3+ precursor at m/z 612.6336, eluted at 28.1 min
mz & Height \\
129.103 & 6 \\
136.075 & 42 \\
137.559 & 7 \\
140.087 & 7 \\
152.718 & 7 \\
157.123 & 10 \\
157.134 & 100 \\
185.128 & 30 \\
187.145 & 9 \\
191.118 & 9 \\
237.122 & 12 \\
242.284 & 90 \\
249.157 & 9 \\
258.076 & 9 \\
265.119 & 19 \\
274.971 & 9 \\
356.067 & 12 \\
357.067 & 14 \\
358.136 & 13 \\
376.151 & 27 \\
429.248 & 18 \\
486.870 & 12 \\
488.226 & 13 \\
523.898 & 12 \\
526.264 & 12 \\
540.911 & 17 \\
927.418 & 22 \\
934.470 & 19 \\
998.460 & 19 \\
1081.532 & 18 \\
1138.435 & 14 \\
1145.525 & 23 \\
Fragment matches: 927.418 is y7, 998.460 is y8 +A, 1145.525 is y9 +F, 185.128 is b2 +AI, 129.103 is y1-H2O, 1081.532 is y9-CH4SO, 157.134 is a2, 136.075 is imm Y
ID: AIETYIFAM[Oxidation]FDENKK (prob. 0.90)
Modifications: oxidation on M9; Theoretical neutral mass: 1834.8811 Da; Mass error: -1.2 ppm; Explained intensity: 41%; Observed mass: 1834.879 Da; Order taken from the database: A1-I2, E3-I6, M9-K15

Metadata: Conditions of this sample: organism: Arabidopsis thaliana; strain: Columbia; material: native 2D gel piece of submerged culture medium; genotype: wild type; medium: B5 liquid medium with 1% sucrose; extract: in-gel Lys-C/trypsin digest. Digestion enzyme: trypsin. MS2 spectra: HCD, acquired on Q Exactive.